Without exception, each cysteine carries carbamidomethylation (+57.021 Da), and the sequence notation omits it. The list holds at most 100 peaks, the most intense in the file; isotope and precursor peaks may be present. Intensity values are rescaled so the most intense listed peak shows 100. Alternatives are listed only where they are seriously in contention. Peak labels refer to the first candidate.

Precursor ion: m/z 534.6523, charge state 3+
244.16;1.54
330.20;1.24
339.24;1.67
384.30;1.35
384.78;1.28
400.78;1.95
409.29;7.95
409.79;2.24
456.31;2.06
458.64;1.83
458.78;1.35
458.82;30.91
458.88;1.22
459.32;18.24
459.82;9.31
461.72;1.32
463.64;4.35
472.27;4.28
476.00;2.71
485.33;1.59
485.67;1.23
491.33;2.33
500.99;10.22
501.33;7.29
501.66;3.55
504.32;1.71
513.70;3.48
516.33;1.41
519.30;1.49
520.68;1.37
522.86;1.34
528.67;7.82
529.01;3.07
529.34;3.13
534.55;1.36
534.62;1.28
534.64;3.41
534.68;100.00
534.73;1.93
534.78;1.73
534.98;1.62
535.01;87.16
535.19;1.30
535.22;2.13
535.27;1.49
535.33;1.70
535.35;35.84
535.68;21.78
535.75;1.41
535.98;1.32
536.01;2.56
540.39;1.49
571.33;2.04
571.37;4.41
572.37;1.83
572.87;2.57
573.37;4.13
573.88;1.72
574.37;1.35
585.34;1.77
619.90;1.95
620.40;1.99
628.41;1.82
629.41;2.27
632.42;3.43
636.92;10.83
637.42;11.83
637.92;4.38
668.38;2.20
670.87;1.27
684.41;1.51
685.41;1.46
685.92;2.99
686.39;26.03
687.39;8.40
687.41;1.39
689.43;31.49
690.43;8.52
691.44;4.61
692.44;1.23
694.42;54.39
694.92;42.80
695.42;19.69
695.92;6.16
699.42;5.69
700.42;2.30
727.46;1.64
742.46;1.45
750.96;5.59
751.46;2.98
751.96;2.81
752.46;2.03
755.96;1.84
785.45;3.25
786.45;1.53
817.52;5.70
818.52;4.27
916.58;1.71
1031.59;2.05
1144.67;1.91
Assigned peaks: 409.29 -> y7^2, 458.82 -> y8^2, 463.64 -> y12^3, 500.99 -> y13^3, 504.32 -> y4, 528.67 -> p-H2O^3, 571.37 -> b5, 572.37 -> b5 isotope, 632.42 -> y5, 636.92 -> y11^2, 686.39 -> b6, 687.39 -> b6 isotope, 689.43 -> y6, 690.43 -> y6 isotope, 694.42 -> y12^2, 750.96 -> y13^2, 785.45 -> b7, 786.45 -> b7 isotope, 817.52 -> y7, 916.58 -> y8, 1031.59 -> y9, 1144.67 -> y10
Potential peptides:
1) TLDKLDVKGKRVVM - 99%
PTMs: none; Molecular formula: C70H128N20O20S; Theoretical neutral mass: 1600.9334 Da; Precursor mass error: +1.0 ppm; Share of listed intensity explained: 32%; Cleavages seen: 10 of 13; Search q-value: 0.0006; Protein: Phosphoglycerate kinase 1 (PGK1, P00558); Protein positions: 8-21; Measured neutral mass: 1600.935 Da; Peptide ends: one end was not made by the enzyme

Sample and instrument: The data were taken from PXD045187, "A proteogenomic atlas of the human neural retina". Source species: Homo sapiens. Retina homogenised, reduced/alkylated, in-solution digestion with trypsin, chymotrypsin or LysC+AspN; Evosep One C18 (30 samples/day), timsTOF Pro 2, positive mode dda-PASEF. Sample details: material: neural retina; clinical group: healthy (no visual impairment). Protease: chymotrypsin. The peptides were measured on timsTOF Pro 2. Fragment tolerance: 0.5 m/z.